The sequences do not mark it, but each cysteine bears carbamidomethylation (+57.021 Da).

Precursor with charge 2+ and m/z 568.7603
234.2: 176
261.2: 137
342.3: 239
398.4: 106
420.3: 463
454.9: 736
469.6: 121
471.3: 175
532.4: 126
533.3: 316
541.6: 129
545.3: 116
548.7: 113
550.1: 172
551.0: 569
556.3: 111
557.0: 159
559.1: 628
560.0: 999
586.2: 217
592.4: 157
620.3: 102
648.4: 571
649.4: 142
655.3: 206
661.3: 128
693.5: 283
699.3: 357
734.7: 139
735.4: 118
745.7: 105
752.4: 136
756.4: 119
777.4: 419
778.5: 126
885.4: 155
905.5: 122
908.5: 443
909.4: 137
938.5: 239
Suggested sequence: EVMEDLGESK
Probability: 0.99
Modifications: none | Chemical formula: C46H77N11O20S | Share of listed intensity explained: 58% | Bond coverage: 6 of 9 | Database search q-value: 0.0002
Marked peaks:
234.2: 176 "y2"
261.2: 137 "unassigned"
342.3: 239 "b3-H2O"
398.4: 106 "unassigned"
420.3: 463 "y4"
454.9: 736 "y8(2+)"
469.6: 121 "unassigned"
471.3: 175 "b4-H2O"
532.4: 126 "unassigned"
533.3: 316 "y5"
541.6: 129 "unassigned"
545.3: 116 "unassigned"
548.7: 113 "unassigned"
550.1: 172 "unassigned"
551.0: 569 "unassigned"
556.3: 111 "unassigned"
557.0: 159 "unassigned"
559.1: 628 "unassigned"
560.0: 999 "prec-H2O(2+)"
586.2: 217 "b5-H2O"
592.4: 157 "unassigned"
620.3: 102 "unassigned"
648.4: 571 "y6"
649.4: 142 "y6 iso1"
655.3: 206 "unassigned"
661.3: 128 "unassigned"
693.5: 283 "unassigned"
699.3: 357 "b6-H2O"
734.7: 139 "unassigned"
735.4: 118 "unassigned"
745.7: 105 "unassigned"
752.4: 136 "unassigned"
756.4: 119 "b7-H2O"
777.4: 419 "y7"
778.5: 126 "y7 iso1"
885.4: 155 "b8-H2O"
905.5: 122 "unassigned"
908.5: 443 "y8"
909.4: 137 "y8 iso1"
938.5: 239 "unassigned"

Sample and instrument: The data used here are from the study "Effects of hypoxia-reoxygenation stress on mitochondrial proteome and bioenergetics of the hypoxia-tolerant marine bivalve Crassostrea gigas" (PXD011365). This one is from Magallana gigas. Sample details: material: gill mitochondria; extract: phosphoprotein-enriched mitochondrial proteins. Digest: trypsin. Fragment tolerance: 0.5 m/z.